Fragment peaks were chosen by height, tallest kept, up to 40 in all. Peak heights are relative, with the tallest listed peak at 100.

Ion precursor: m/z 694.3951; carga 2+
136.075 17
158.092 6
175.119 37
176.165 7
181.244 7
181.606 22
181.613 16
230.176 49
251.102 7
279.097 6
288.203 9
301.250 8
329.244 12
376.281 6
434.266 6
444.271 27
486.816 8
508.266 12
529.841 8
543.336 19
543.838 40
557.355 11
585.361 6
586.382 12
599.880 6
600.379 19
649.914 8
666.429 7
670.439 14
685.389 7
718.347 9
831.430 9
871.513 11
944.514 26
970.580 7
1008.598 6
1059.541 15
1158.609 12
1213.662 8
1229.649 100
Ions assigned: 158.092 [y1-NH3]; 175.119 [y1]; 329.244 [b1]; 444.271 [b2]; 557.355 [b3]; 670.439 [b4]; 685.389 [parent-H2O^2]; 718.347 [y7]; 831.430 [y8]; 871.513 [b6]; 944.514 [y9]; 970.580 [b7]; 1059.541 [y10]; 1213.662 [b10]
Putative peptide: (tmt)-VDLISNVAGDR
Confidence: confident
Theoretical neutral mass: 1386.7670 Da; Precursor error: +6.2 ppm; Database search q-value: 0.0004; Organism: Escherichia coli; Measured neutral mass: 1386.776 Da; Peptide ends: one end was not made by the enzyme; Stretches of unproven order: S5-N6, A8-D10

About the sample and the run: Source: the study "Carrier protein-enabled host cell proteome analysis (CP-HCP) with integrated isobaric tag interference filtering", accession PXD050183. The origin of the sample is Escherichia coli. Conditions of this sample: strain: DH5-alpha; material: cell lysate digest; medium: LB broth. Peptides were generated by digestion with trypsin. Peptides were fragmented with HCD and the spectra were recorded on Orbitrap Fusion.